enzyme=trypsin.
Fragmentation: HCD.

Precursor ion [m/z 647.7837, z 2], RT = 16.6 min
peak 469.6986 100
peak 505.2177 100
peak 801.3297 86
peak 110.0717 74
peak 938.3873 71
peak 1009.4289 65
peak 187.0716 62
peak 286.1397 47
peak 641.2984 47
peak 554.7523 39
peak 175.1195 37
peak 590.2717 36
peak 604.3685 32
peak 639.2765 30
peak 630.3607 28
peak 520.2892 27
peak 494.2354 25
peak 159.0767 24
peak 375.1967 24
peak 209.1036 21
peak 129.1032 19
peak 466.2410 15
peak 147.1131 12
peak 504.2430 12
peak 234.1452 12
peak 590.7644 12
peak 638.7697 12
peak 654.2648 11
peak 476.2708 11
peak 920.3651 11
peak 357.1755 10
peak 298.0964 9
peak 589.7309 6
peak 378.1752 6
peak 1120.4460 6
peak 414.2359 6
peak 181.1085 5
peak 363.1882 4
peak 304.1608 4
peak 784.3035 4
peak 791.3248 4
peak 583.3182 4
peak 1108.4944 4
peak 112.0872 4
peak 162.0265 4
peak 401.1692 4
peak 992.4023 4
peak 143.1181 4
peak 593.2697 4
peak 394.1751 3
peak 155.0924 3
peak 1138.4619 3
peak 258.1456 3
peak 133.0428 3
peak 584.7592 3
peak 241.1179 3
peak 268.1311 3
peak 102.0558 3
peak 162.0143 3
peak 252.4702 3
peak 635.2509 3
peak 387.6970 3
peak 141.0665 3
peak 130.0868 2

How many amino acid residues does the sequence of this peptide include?
Residue count: 11.

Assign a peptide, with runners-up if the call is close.
DAVAHC[Carbamidomethyl]HEAER
ID confidence: very strong, 99%

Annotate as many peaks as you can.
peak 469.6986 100 [y7++]
peak 505.2177 100 [y8++]
peak 801.3297 86 [y6]
peak 110.0717 74 [H immonium]
peak 938.3873 71 [y7]
peak 1009.4289 65 [y8]
peak 187.0716 62 [b2]
peak 286.1397 47 [b3]
peak 641.2984 47 [y5]
peak 554.7523 39 [y9++]
peak 175.1195 37 [y1]
peak 590.2717 36 [y10++]
peak 604.3685 32 [unknown]
peak 639.2765 30 [parent-NH3++]
peak 630.3607 28 [unknown]
peak 520.2892 27 [unknown]
peak 494.2354 25 [b5]
peak 159.0767 24 [a2]
peak 375.1967 24 [y3]
peak 209.1036 21 [internal AH]
peak 129.1032 19 [unknown]
peak 466.2410 15 [a5]
peak 147.1131 12 [unknown]
peak 504.2430 12 [y4]
peak 234.1452 12 [unknown]
peak 590.7644 12 [unknown]
peak 638.7697 12 [parent-H2O++]
peak 654.2648 11 [b6]
peak 476.2708 11 [unknown]
peak 920.3651 11 [b8]
peak 357.1755 10 [b4]
peak 298.0964 9 [internal HC[Carbamidomethyl]]
peak 589.7309 6 [unknown]
peak 378.1752 6 [unknown]
peak 1120.4460 6 [b10]
peak 414.2359 6 [unknown]
peak 181.1085 5 [internal AH-CO]
peak 363.1882 4 [unknown]
peak 304.1608 4 [y2]
peak 784.3035 4 [y6-NH3]
peak 791.3248 4 [b7]
peak 583.3182 4 [unknown]
peak 1108.4944 4 [y9]
peak 112.0872 4 [R-NH3 immonium]
peak 162.0265 4 [unknown]
peak 401.1692 4 [y6++]
peak 992.4023 4 [y8-NH3]
peak 143.1181 4 [unknown]
peak 593.2697 4 [unknown]
peak 394.1751 3 [unknown]
peak 155.0924 3 [unknown]
peak 1138.4619 3 [unknown]
peak 258.1456 3 [a3]
peak 133.0428 3 [C(cam) immonium]
peak 584.7592 3 [unknown]
peak 241.1179 3 [unknown]
peak 268.1311 3 [b3-H2O]
peak 102.0558 3 [E immonium]
peak 162.0143 3 [unknown]
peak 252.4702 3 [unknown]
peak 635.2509 3 [unknown]
peak 387.6970 3 [unknown]
peak 141.0665 3 [unknown]
peak 130.0868 2 [unknown]

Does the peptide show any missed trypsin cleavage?
No missed sites.

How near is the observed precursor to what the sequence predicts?
Computed m/z 647.7833, giving +0.6 ppm error.

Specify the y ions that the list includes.
y1, y2, y3, y4, y5, y6, y7, y8, y9 and y10.